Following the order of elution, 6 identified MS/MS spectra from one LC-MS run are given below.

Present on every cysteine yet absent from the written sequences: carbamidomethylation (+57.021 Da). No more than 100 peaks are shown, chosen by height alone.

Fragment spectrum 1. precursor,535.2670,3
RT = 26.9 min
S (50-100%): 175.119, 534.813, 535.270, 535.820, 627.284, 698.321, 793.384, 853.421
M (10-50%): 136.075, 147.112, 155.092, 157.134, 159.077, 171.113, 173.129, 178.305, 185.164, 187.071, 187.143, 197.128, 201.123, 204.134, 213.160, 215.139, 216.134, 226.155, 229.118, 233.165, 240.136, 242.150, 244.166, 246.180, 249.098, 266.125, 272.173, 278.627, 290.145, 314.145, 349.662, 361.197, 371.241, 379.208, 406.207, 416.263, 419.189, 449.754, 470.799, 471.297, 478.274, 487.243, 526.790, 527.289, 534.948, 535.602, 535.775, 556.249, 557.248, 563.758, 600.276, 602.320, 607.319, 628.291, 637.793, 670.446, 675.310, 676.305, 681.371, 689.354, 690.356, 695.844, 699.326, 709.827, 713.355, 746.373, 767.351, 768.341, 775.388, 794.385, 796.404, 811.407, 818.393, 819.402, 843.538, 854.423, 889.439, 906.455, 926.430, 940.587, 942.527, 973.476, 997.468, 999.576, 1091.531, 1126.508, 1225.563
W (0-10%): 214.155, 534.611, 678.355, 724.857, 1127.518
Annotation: 175.119 -> y1 +R, 290.145 -> y2 +D, 419.189 -> y3 +E, 556.249 -> y4 +H, 278.627 -> y4^2, 627.284 -> y5 +A, 314.145 -> y5^2, 698.321 -> y6 +A, 349.662 -> y6^2, 811.407 -> y7 +I, 406.207 -> y7^2, 926.430 -> y8 +D, 997.468 -> y9 +A, 1126.508 -> y10 +E, 563.758 -> y10^2, 266.125 -> b2 +HQ, 379.208 -> b3 +L, 478.274 -> b4 +V, 607.319 -> b5 +E, 678.355 -> b6 +A, 793.384 -> b7 +D, 724.857 -> y13-H2O^2, 249.098 -> b2-NH3, 361.197 -> b3-H2O, 889.439 -> b8-NH3, 557.248 -> y4 iso1, 628.291 -> y5 iso1, 699.326 -> y6 iso1, 794.385 -> b7 iso1, 1127.518 -> y10 iso1
Sequence: HQLVEADIAAHEDR, confident, 99%

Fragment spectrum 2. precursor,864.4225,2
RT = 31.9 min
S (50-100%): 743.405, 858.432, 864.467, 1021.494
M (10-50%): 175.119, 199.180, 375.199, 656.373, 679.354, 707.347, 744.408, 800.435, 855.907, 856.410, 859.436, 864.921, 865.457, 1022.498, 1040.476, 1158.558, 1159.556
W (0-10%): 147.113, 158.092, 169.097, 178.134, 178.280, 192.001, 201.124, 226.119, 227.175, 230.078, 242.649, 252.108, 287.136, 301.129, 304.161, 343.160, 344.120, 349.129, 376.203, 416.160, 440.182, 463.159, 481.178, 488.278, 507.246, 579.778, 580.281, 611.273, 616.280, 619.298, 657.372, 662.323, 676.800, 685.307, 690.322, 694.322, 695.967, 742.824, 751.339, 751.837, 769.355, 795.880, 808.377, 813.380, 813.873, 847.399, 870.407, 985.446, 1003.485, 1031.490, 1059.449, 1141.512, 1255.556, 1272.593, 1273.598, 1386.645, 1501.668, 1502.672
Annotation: 175.119 -> y1 +R, 304.161 -> y2 +E, 375.199 -> y3 +A, 488.278 -> y4 +I, 656.373 -> y6 +PA, 743.405 -> y7 +S, 858.432 -> y8 +D, 1021.494 -> y9 +Y, 1158.558 -> y10 +H, 579.778 -> y10^2, 1272.593 -> y11 +N, 1386.645 -> y12 +N, 1501.668 -> y13 +D, 751.339 -> y13^2, 227.175 -> b2 +LI, 707.347 -> b6, 870.407 -> b7 +Y, 985.446 -> b8 +D, 158.092 -> y1-NH3, 287.136 -> y2-NH3, 1003.485 -> y9-H2O, 1255.556 -> y11-NH3, 685.307 -> y12-NH3^2, 742.824 -> y13-NH3^2, 690.322 -> b6-NH3, 199.180 -> a2, 679.354 -> a6, 855.907 -> parent-NH3^2, 169.097 -> int(PA), 230.078 -> int(DN), 252.108 -> int(NH), 301.129 -> int(HY), 343.160 -> int(IDN), 344.120 -> int(DNN), 481.178 -> int(DNNH), 376.203 -> y3 iso1, 580.281 -> y10^2 iso1, 657.372 -> y6 iso1, 744.408 -> y7 iso1, 751.837 -> y13^2 iso1, 856.410 -> parent-NH3^2 iso1, 859.436 -> y8 iso1, 1022.498 -> y9 iso1, 1159.556 -> y10 iso1, 1502.672 -> y13 iso1
Sequence: LIDNNHYDSPAIAER, confident, 99%

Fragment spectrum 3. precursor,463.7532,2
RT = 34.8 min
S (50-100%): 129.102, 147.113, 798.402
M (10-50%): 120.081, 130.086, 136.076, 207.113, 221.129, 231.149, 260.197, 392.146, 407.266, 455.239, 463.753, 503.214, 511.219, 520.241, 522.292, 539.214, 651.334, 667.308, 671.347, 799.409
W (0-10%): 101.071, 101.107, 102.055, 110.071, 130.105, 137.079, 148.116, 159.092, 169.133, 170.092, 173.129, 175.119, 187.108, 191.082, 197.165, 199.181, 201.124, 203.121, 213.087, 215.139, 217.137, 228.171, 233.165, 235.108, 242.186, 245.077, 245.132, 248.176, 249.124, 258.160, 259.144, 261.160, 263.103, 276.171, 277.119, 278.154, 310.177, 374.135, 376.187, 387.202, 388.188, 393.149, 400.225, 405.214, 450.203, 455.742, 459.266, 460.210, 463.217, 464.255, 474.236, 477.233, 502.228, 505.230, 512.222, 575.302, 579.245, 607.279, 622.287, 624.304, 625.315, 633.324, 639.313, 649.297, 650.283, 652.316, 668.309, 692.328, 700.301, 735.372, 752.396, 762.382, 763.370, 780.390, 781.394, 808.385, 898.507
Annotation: 147.113 -> y1 +K, 260.197 -> y2 +L, 407.266 -> y3 +F, 522.292 -> y4 +D, 651.334 -> y5 +E, 798.402 -> y6 +F, 276.171 -> b2 +KF, 405.214 -> b3 +E, 520.241 -> b4 +D, 667.308 -> b5 +F, 780.390 -> b6 +L, 129.102 -> y1-H2O, 130.086 -> y1-NH3, 242.186 -> y2-H2O, 633.324 -> y5-H2O, 258.160 -> b2-H2O, 259.144 -> b2-NH3, 387.202 -> b3-H2O, 388.188 -> b3-NH3, 502.228 -> b4-H2O, 503.214 -> b4-NH3, 649.297 -> b5-H2O, 650.283 -> b5-NH3, 762.382 -> b6-H2O, 763.370 -> b6-NH3, 101.107 -> a1, 248.176 -> a2, 639.313 -> a5, 752.396 -> a6, 455.239 -> parent-NH3^2, 463.753 -> parent^2, 233.165 -> int(FL-CO), 235.108 -> int(DF-CO), 245.077 -> int(ED), 249.124 -> int(FE-CO), 261.160 -> int(FL), 263.103 -> int(DF), 277.119 -> int(FE), 374.135 -> int(FED-H2O), 376.187 -> int(DFL), 392.146 -> int(FED), 505.230 -> int(EDFL), 539.214 -> int(FEDF), 102.055 -> imm E, 120.081 -> imm F, 130.105 -> y1-H2O iso1, 148.116 -> y1 iso1, 393.149 -> int(FED) iso1, 455.742 -> parent-NH3^2 iso1, 464.255 -> parent^2 iso1, 668.309 -> b5 iso1, 781.394 -> b6 iso1, 799.409 -> y6 iso1
Sequence: KFEDFLK, confident, 99%

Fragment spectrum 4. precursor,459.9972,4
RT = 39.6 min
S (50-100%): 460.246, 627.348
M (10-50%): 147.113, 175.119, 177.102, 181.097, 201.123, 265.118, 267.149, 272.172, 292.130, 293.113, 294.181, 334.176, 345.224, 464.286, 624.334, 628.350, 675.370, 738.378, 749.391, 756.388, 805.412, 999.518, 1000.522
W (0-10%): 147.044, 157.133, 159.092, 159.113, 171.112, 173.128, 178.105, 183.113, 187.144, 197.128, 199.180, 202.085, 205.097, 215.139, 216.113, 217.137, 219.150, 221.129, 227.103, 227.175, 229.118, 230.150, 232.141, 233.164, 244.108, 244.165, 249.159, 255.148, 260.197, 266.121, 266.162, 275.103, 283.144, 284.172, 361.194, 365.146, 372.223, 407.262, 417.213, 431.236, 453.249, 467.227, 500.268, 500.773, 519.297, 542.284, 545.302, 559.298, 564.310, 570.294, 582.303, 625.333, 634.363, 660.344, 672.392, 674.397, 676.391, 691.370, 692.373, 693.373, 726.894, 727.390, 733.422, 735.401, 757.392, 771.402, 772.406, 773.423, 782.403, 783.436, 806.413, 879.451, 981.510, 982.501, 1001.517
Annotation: 147.113 -> y1 +K, 284.172 -> y2 +H, 431.236 -> y3 +F, 559.298 -> y4 +Q, 672.392 -> y5 +I, 773.423 -> y6 +T, 999.518 -> y8 +PE, 500.268 -> y8^2, 564.310 -> y9^2 +K, 735.401 -> y12^2 +QLT, 205.097 -> b2 +GF, 266.162 -> y2-H2O, 267.149 -> y2-NH3, 756.388 -> y6-NH3, 981.510 -> y8-H2O, 982.501 -> y8-NH3, 726.894 -> y12-NH3^2, 177.102 -> a2, 178.105 -> a2 iso1, 500.773 -> y8^2 iso1, 727.390 -> y12-NH3^2 iso1, 757.392 -> y6-NH3 iso1, 1000.522 -> y8 iso1, 1001.517 -> y8 iso2
Sequence: GFYQLTKPETIQFHK, confident, 99%

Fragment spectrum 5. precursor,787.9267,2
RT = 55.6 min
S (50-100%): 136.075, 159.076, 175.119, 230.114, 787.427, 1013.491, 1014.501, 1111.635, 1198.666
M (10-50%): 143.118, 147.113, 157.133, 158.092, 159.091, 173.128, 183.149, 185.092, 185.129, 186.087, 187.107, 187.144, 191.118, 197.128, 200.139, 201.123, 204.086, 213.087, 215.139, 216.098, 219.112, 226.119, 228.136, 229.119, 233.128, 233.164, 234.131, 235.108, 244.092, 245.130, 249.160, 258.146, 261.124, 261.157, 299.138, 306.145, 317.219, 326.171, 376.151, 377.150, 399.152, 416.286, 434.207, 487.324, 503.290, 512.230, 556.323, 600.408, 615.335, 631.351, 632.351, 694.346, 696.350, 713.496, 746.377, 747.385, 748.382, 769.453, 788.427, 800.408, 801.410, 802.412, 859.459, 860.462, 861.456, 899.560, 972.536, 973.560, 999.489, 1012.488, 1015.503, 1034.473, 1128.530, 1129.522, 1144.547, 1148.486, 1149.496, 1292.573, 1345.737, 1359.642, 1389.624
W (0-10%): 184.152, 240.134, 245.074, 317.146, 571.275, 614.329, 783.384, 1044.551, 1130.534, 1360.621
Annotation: 147.113 -> y1 +K, 317.219 -> y3 +GL, 416.286 -> y4 +V, 487.324 -> y5 +A, 600.408 -> y6 +L, 713.496 -> y7 +L, 899.560 -> y9 +GE, 1111.635 -> y11 +PD, 556.323 -> y11^2, 1198.666 -> y12 +S, 1345.737 -> y13 +F, 159.076 -> b2 +SA, 230.114 -> b3 +A, 228.136 -> int(AVG), 306.145 -> int(AFS), 399.152 -> int(PDGE)
Sequence: SAAFSPDGELLAVGLK, confident, 99%

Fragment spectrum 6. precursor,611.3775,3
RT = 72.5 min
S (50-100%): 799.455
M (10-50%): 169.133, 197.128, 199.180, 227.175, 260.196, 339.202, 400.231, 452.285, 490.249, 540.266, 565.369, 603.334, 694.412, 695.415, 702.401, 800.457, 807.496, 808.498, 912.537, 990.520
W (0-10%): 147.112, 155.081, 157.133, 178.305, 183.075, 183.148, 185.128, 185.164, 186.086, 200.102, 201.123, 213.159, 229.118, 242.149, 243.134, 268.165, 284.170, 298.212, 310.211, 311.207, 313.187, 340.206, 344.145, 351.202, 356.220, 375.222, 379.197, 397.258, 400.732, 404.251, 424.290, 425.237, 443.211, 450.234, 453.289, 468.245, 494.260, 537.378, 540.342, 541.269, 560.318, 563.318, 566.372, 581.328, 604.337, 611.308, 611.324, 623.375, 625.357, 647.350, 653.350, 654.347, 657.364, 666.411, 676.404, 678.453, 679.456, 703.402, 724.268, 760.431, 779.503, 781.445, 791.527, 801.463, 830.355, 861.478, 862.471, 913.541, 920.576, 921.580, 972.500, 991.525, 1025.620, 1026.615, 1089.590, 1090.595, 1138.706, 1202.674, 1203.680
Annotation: 147.112 -> y1 +K, 260.196 -> y2 +I, 375.222 -> y3 +D, 490.249 -> y4 +D, 603.334 -> y5 +I, 702.401 -> y6 +V, 799.455 -> y7 +P, 400.231 -> y7^2, 912.537 -> y8 +L, 1025.620 -> y9 +L, 1138.706 -> y10 +I, 227.175 -> b2 +IL, 356.220 -> b3 +E, 623.375 -> b6 +PGL, 694.412 -> b7 +A, 807.496 -> b8 +I, 920.576 -> b9 +L, 781.445 -> y7-H2O, 676.404 -> b7-H2O, 199.180 -> a2, 779.503 -> a8, 155.081 -> int(PG), 157.133 -> int(LA-CO), 169.133 -> int(PV-CO), 185.128 -> int(LA), 185.164 -> int(VI-CO), 197.128 -> int(PV), 201.123 -> int(ID-CO), 213.159 -> int(VI), 229.118 -> int(ID), 242.149 -> int(GLA), 243.134 -> int(LE), 268.165 -> int(PGL), 298.212 -> int(LAI), 310.211 -> int(LPV), 339.202 -> int(PGLA), 344.145 -> int(IDD), 425.237 -> int(PVID), 443.211 -> int(VIDD), 452.285 -> int(PGLAI), 540.266 -> int(PVIDD), 565.369 -> int(PGLAIL), 653.350 -> int(PVIDDI), 340.206 -> int(PGLA) iso1, 400.732 -> y7^2 iso1, 453.289 -> int(PGLAI) iso1, 541.269 -> int(PVIDD) iso1, 566.372 -> int(PGLAIL) iso1, 604.337 -> y5 iso1, 695.415 -> b7 iso1, 703.402 -> y6 iso1, 800.457 -> y7 iso1, 801.463 -> y7 iso2, 808.498 -> b8 iso1, 913.541 -> y8 iso1, 921.580 -> b9 iso1, 1026.615 -> y9 iso1
Sequence: ILEPGLAILLPVIDDIK, confident, 99%

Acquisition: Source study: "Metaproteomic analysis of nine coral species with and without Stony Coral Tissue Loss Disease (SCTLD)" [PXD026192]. Metaproteomic survey of the coral holobiont in nine reef-building coral species sampled as apparently healthy colonies or colonies with Stony Coral Tissue Loss Disease (SCTLD), to find molecular traits of disease progression shared across species. The runs here cover six species. The sample: organism: Meandrina meandrites; material: coral nubbin (tissue with skeleton). The protease here was trypsin. Mass spectrometer used: Orbitrap Fusion Lumos.